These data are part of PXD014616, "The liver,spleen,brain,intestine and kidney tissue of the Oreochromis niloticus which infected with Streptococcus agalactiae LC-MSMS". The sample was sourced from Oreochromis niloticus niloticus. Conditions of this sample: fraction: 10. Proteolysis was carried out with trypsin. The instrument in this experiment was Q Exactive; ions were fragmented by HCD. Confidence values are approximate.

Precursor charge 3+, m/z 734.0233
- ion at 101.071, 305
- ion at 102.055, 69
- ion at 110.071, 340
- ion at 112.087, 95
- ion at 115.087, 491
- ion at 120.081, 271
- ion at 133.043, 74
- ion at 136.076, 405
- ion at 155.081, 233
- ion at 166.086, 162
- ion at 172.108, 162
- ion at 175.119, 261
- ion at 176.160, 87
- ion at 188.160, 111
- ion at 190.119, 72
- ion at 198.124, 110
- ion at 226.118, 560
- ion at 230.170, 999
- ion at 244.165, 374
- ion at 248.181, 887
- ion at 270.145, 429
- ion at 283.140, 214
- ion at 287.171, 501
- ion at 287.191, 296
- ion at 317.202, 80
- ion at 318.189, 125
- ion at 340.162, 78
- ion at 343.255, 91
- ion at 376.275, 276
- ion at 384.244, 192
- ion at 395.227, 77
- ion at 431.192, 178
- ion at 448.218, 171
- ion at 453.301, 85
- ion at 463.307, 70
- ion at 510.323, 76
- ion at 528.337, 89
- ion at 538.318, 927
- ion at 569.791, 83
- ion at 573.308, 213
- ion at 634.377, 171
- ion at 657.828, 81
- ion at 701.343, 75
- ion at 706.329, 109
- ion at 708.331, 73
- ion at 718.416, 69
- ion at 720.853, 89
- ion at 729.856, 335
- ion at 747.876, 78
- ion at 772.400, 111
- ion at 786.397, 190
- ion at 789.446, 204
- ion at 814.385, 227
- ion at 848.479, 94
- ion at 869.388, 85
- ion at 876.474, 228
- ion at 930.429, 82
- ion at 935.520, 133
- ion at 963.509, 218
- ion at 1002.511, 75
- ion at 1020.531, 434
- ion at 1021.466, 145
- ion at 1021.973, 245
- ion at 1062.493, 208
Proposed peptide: [+229.1629]-SMEEYLRPYNDAAQQR
How sure: highly likely
Molecular formula: C91[13C]4H147N26[15N]O31S
Calculated mass: 2199.0582 Da
Bonds covered: 6 of 15
Source protein: Sodium/potassium-transporting ATPase subunit beta (ATP1B4, I3J2V5)
Position in protein: 167-182
Protein's organism: Oreochromis niloticus
Precursor neutral mass: 2199.048 Da
Fragment annotation:
* 101.071 = Imm-Q
* 102.055 = Imm-E
* 112.087 = Imm-R-NH3
* 136.076 = Imm-Y
* 175.119 = y1
* 230.170 = cleaved tag
* 317.202 = b1
* 569.791 = b7^2
* 573.308 = y5
* 657.828 = y11-NH3^2
* 706.329 = b4
* 747.876 = y12^2
* 814.385 = b11^2
* 869.388 = b5
* 1062.493 = y9